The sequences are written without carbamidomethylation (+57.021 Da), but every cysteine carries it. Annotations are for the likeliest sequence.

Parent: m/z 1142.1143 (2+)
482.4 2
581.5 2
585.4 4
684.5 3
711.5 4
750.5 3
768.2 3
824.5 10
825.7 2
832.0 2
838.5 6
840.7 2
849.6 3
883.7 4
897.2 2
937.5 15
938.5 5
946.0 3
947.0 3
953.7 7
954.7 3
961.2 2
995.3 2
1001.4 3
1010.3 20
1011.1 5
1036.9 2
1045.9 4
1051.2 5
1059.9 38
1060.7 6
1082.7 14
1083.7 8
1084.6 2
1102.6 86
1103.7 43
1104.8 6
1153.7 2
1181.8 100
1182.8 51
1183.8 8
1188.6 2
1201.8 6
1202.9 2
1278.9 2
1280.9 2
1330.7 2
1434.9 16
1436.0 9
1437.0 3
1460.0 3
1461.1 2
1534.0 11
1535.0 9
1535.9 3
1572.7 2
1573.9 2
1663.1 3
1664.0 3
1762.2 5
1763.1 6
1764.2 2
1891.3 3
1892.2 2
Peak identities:
mz,ion
581.5,b6-NH3
711.5,b7
750.5,y6
824.5,b8
825.7,b8 isotope
849.6,y7
953.7,b9
954.7,b9 isotope
1010.3,b19++
1059.9,b20++
1082.7,b10
1083.7,b10 isotope
1102.6,y10
1103.7,y10 isotope
1153.7,a11
1181.8,b11
1182.8,b11 isotope
1201.8,y11
1202.9,y11 isotope
1278.9,b12
1330.7,y12
1434.9,b14
1436.0,b14 isotope
1534.0,b15
1535.0,b15 isotope
1663.1,b16
1664.0,b16 isotope
1762.2,b17
1763.1,b17 isotope
1891.3,b18
1892.2,b18 isotope
Match: AGIERALLEEVPGVVEVEQVF
Chance of being right: 99%
Modifications: none; Calculated monoisotopic mass: 2282.2158 Da; Error: -0.8 ppm; Bond coverage: 13 of 20

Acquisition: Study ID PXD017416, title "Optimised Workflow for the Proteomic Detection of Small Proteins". The sample under study is from Bacillus subtilis subsp. subtilis str. 168. The sample: strain: 168 trp+; material: cells (intracellular proteins); extract: Lys-C digest; method: LTQ Orbitrap Elite, CID. Fragmentation | CID. Expect fragment mass errors of up to 0.5 m/z.